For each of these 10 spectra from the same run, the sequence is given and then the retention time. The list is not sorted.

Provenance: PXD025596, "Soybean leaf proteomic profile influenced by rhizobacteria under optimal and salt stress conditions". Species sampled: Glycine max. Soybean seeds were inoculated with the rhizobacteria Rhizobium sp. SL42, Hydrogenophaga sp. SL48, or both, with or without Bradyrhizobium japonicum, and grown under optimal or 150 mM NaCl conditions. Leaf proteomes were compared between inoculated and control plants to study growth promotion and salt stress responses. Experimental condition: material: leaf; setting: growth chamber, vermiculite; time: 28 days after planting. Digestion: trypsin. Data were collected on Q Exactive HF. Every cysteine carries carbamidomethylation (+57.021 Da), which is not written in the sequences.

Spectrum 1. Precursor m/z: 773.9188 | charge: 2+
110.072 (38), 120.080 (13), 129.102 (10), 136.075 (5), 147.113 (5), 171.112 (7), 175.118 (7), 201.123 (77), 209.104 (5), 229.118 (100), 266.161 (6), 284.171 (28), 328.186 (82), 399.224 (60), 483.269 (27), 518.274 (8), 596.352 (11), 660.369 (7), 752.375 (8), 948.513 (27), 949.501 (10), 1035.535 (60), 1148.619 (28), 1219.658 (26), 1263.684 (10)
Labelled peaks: 147.113 is y1 +K | 284.171 is y2 +H | 483.269 is y5 +GAA | 596.352 is y6 +I | 1035.535 is y11 | 518.274 is y11++ | 1148.619 is y12 +L | 1219.658 is y13 +A | 229.118 is b2 +DI | 328.186 is b3 +V | 399.224 is b4 +A | 129.102 is y1-H2O | 266.161 is y2-H2O | 201.123 is a2 | 171.112 is int(VA) | 209.104 is int(AH) | 110.072 is imm H
Candidate: DIVALSGGHTIGAAHK [99%]
RT (min): 66.0

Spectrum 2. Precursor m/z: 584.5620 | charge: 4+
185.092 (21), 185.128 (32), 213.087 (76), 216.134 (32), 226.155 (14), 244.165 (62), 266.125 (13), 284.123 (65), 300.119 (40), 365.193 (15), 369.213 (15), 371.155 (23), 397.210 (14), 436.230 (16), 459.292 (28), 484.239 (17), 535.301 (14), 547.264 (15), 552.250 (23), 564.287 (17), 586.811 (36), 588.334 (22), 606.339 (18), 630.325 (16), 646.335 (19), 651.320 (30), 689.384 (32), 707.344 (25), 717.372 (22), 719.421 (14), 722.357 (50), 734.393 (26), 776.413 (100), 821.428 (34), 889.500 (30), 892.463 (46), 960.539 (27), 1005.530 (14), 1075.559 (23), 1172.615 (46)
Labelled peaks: 244.165 is y2 +PK | 459.292 is y4 +SK | 588.334 is y5 +E | 689.384 is y6 +T | 776.413 is y7 +S | 889.500 is y8 +L | 960.539 is y9 +A | 1075.559 is y10 +D | 1172.615 is y11 +P | 586.811 is y11++ | 630.325 is y12++ +S | 552.250 is b6 | 651.320 is b7 +V | 722.357 is b8 +A | 821.428 is b9 +V | 892.463 is b10 +A | 226.155 is y2-H2O | 185.092 is int(SP) | 185.128 is int(AL) | 213.087 is int(PD) | 216.134 is int(SK) | 266.125 is int(AGH) | 284.123 is int(PDA) | 300.119 is int(SPD) | 365.193 is int(AGHV) | 369.213 is int(LASP) | 371.155 is int(ASPD) | 397.210 is int(PDAL) | 484.239 is int(PDALS)
Candidate: SAQAGHVAVALASPDALSTESKPK [99%]
RT (min): 77.7

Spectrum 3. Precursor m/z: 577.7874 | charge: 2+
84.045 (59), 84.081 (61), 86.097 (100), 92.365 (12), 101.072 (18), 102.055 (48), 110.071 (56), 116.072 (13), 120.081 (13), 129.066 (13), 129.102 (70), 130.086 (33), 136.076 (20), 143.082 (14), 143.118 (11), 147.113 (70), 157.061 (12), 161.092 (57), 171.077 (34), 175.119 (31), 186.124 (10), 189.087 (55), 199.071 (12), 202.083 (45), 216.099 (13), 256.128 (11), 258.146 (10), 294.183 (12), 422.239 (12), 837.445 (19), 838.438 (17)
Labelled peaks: 147.113 is y1 +K | 294.183 is y2 +F | 422.239 is y3 +Q | 837.445 is y7 | 189.087 is b2 +TS | 129.102 is y1-H2O | 130.086 is y1-NH3 | 171.077 is b2-H2O | 161.092 is a2 | 216.099 is int(SQ) | 84.045 is imm E-H2O | 84.081 is imm K-NH3 | 86.097 is imm L/I | 101.072 is imm Q | 102.055 is imm E | 120.081 is imm F
Candidate: TSESSQIQFK [99%]
RT (min): 56.3

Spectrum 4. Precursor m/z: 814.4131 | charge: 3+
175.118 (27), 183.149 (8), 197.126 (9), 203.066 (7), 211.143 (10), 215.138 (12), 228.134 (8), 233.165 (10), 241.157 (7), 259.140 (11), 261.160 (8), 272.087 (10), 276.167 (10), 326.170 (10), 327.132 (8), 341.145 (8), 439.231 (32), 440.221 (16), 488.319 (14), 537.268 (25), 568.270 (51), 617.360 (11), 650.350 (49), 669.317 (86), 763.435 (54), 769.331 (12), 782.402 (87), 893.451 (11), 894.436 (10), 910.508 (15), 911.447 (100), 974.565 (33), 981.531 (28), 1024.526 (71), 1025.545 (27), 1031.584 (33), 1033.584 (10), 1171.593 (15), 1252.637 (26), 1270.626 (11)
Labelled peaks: 175.118 is y1 +R | 276.167 is y2 +T | 439.231 is y3 +Y | 568.270 is y4 +E | 669.317 is y5 +T | 782.402 is y6 +L | 911.447 is y7 +E | 1024.526 is y8 +L | 1171.593 is y9 +F | 211.143 is b2 +LP | 326.170 is b3 +D | 440.221 is b4 +N | 537.268 is b5 +P | 650.350 is b6 +I | 763.435 is b7 +I | 910.508 is b8 +F | 981.531 is b9 +A | 1270.626 is b12 +SDS | 259.140 is y2-NH3 | 1252.637 is b12-H2O | 183.149 is a2 | 197.126 is int(LT-H2O) | 203.066 is int(SD) | 215.138 is int(LT) | 233.165 is int(IF-CO) | 261.160 is int(IF) | 327.132 is int(PDN)
Candidate: LPDNPIIFASDSFLELTEYTR [99%]
RT (min): 158.7

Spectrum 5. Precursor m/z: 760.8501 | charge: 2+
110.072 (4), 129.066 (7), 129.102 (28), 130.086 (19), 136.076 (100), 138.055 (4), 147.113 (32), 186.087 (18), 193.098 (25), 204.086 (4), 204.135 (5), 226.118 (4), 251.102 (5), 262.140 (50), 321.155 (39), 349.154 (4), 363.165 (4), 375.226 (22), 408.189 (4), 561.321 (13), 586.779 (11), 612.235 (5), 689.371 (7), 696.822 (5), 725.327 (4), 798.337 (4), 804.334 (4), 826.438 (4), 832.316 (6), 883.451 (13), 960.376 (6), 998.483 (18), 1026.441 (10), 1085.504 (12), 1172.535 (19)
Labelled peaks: 147.113 is y1 +K | 262.140 is y2 +D | 375.226 is y3 +L | 561.321 is y5 +SV | 689.371 is y6 +Q | 826.438 is y7 +H | 883.451 is y8 +G | 998.483 is y9 +D | 1085.504 is y10 +S | 1172.535 is y11 +S | 586.779 is y11++ | 696.822 is y13++ +GY | 725.327 is y14++ +G | 129.066 is b2 +AG | 186.087 is b3 +G | 349.154 is b4 +Y | 832.316 is b9 | 960.376 is b10 +Q | 129.102 is y1-H2O | 130.086 is y1-NH3 | 321.155 is a4 | 251.102 is int(YS) | 110.072 is imm H | 136.076 is imm Y
Candidate: AGGYSSDGHQSVLDK [99%]
RT (min): 47.7

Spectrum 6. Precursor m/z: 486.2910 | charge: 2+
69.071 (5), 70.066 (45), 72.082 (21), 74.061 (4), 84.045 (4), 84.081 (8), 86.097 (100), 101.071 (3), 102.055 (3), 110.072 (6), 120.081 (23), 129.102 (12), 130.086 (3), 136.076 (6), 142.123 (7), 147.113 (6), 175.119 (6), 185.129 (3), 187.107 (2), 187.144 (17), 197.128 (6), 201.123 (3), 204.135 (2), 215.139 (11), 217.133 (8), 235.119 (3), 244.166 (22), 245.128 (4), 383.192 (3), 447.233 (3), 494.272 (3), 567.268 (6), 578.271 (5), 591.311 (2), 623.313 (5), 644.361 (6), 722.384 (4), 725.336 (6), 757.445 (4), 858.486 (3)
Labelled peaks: 147.113 is y1 +K | 244.166 is y2 +P | 644.361 is y6 | 757.445 is y7 +L | 858.486 is y8 +T | 215.139 is b2 +IT | 129.102 is y1-H2O | 130.086 is y1-NH3 | 197.128 is b2-H2O | 187.144 is a2 | 185.129 is int(LA) | 201.123 is int(SL) | 70.066 is imm P | 74.061 is imm T | 84.045 is imm E-H2O | 84.081 is imm K-NH3 | 86.097 is imm L/I | 102.055 is imm E
Candidate: ITLAESLPK [99%]
RT (min): 81.2

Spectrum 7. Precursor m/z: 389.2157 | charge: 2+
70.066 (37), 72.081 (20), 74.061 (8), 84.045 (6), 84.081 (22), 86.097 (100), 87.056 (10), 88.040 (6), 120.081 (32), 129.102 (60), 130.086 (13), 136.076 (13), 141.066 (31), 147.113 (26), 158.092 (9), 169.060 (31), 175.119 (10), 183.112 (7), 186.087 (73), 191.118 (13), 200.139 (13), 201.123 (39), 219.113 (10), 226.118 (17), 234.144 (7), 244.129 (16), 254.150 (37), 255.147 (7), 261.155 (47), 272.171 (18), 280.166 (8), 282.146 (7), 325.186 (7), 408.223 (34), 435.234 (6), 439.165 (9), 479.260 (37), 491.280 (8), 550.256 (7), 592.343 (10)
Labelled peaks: 147.113 is y1 +K | 261.155 is y2 +N | 408.223 is y3 +F | 479.260 is y4 +A | 592.343 is y5 +I | 186.087 is b2 +AN | 129.102 is y1-H2O | 130.086 is y1-NH3 | 244.129 is y2-NH3 | 169.060 is b2-NH3 | 282.146 is b3-NH3 | 158.092 is a2 | 191.118 is int(AF-CO) | 219.113 is int(AF) | 84.081 is imm K-NH3 | 86.097 is imm L/I | 87.056 is imm N | 120.081 is imm F
Candidate: ANIAFNK [98%]
RT (min): 50.9

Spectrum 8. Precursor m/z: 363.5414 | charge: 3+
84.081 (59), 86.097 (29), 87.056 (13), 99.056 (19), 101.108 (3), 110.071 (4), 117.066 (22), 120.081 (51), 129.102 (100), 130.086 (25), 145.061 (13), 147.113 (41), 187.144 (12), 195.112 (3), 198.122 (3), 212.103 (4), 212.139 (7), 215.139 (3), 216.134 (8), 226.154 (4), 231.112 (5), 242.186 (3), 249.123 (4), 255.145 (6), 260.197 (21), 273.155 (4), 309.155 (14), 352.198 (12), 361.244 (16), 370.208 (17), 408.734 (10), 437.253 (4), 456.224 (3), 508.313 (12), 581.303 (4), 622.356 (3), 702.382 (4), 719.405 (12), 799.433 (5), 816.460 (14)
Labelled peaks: 147.113 is y1 +K | 260.197 is y2 +L | 361.244 is y3 +T | 508.313 is y4 +F | 622.356 is y5 +N | 719.405 is y6 +P | 816.460 is y7 +P | 408.734 is y7++ | 145.061 is b2 +GS | 273.155 is b3 +K | 370.208 is b4 +P | 581.303 is b6 +PN | 129.102 is y1-H2O | 130.086 is y1-NH3 | 242.186 is y2-H2O | 702.382 is y6-NH3 | 799.433 is y7-NH3 | 255.145 is b3-H2O | 352.198 is b4-H2O | 117.066 is a2 | 187.144 is int(TL-CO) | 195.112 is int(PP) | 198.122 is int(SK-H2O) | 212.103 is int(PN) | 215.139 is int(TL) | 216.134 is int(SK) | 226.154 is int(KP) | 231.112 is int(FT-H2O) | 249.123 is int(FT) | 309.155 is int(PPN) | 437.253 is int(KPPN) | 456.224 is int(PPNF) | 84.081 is imm K-NH3 | 86.097 is imm L/I | 87.056 is imm N | 101.108 is imm K | 120.081 is imm F
Candidate: GSKPPNFTLK [99%]
RT (min): 61.4

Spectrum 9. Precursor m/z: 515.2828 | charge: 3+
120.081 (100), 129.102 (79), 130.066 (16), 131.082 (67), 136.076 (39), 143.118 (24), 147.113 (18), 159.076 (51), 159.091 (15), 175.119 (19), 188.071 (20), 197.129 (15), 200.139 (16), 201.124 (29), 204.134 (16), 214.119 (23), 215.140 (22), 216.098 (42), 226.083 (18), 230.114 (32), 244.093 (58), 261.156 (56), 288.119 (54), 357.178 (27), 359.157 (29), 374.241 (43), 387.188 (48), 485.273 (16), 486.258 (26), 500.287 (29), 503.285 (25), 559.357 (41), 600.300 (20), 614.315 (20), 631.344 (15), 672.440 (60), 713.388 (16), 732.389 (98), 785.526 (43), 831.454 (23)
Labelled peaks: 147.113 is y1 +K | 204.134 is y2 +G | 261.156 is y3 +G | 131.082 is y3++ | 374.241 is y4 +L | 503.285 is y5 +E | 631.344 is y6 +Q | 732.389 is y7 +T | 831.454 is y8 +V | 159.076 is b2 +SA | 288.119 is b3 +E | 387.188 is b4 +V | 486.258 is b5 +V | 600.300 is b6 +N | 713.388 is b7 +I | 129.102 is y1-H2O | 485.273 is y5-H2O | 614.315 is y6-NH3 | 201.124 is int(VT) | 214.119 is int(VN) | 230.114 is int(TQ) | 357.178 is int(ELGG) | 359.157 is int(TQE)
Candidate: SAEVVNIVTQELGGK [99%]
RT (min): 109.4

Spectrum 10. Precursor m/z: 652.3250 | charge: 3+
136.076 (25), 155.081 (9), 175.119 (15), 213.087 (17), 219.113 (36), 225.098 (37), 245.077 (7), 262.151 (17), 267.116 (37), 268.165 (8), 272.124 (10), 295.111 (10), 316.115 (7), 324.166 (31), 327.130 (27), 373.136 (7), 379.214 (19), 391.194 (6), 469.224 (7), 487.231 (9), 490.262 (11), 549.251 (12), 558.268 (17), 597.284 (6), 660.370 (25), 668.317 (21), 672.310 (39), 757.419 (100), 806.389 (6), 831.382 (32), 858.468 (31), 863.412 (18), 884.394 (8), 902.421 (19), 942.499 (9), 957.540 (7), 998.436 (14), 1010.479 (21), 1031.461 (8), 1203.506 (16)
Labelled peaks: 175.119 is y1 +R | 262.151 is y2 +S | 391.194 is y3 +E | 490.262 is y4 +V | 660.370 is y6 +GI | 757.419 is y7 +P | 379.214 is y7++ | 858.468 is y8 +T | 957.540 is y9 +V | 225.098 is b2 +SH | 324.166 is b3 +V | 487.231 is b4 +Y | 558.268 is b5 +A | 672.310 is b6 +N | 884.394 is b8 +PD | 998.436 is b9 +N | 549.251 is b10++ +V | 469.224 is b4-H2O | 155.081 is int(PG) | 213.087 is int(PD) | 268.165 is int(PGI) | 327.130 is int(NPD) | 136.076 is imm Y
Candidate: SHVYANPDNVTPGIVESR [99%]
Probable co-eluting peptide: VGDEAYAQYMR, 2+, precursor 651.79. Ions: 272.124 is b3 | 597.284 is y4 | 668.317 is y5 | 831.382 is y6 | 902.421 is y7 | 1031.461 is y8 | 1203.506 is y10
RT (min): 73.0